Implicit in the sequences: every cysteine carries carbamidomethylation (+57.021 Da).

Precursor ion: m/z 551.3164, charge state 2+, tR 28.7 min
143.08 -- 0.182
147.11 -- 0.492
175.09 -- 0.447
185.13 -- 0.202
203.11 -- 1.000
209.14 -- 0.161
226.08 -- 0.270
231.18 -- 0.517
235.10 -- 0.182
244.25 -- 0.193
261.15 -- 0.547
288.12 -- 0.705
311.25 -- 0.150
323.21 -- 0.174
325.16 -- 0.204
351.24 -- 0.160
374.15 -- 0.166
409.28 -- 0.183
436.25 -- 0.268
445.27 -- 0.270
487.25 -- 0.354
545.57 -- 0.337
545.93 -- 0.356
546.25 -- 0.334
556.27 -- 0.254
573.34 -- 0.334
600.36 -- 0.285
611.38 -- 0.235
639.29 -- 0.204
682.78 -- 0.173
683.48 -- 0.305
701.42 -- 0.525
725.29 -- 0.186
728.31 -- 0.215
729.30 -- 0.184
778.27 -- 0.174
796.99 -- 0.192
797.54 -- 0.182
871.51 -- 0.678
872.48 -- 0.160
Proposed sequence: TEGLKQALNK (confidence 99%)
Modified residues: none | Mass error: -0.7 ppm | Explained intensity: 54% | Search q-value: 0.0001 | Neutral mass: 1100.618 Da
Fragment matches: 203.11: a2, 288.12: b3, 871.51: y8, 261.15: y2, 701.42: y6, 231.18: b2, 147.11: y1, 573.34: y5, 445.27: y4, 436.25: y8^2, 556.27: y5-NH3, 728.31: b7, 639.29: b6-H2O, 374.15: y3, 872.48: y8 M+1, 351.24: y6^2

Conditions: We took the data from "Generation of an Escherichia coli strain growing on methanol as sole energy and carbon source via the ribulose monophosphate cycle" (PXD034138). The sample under study is from Escherichia coli. The study compares the proteome of an ancestral methanol-dependent Escherichia coli strain (BW25113 ΔfrmA ΔtpiA expressing mdh, hps and phi) grown on methanol plus pyruvate with that of an evolved synthetic methylotroph grown on methanol alone. Five biological replicate cultures per strain were harvested at mid-exponential phase and analysed by label-free proteomics. Sample conditions: material: cells. Digested with trypsin. Tandem mass spectra were obtained on Orbitrap Fusion Lumos. Fragment masses are of low resolution, good to about 0.5 m/z.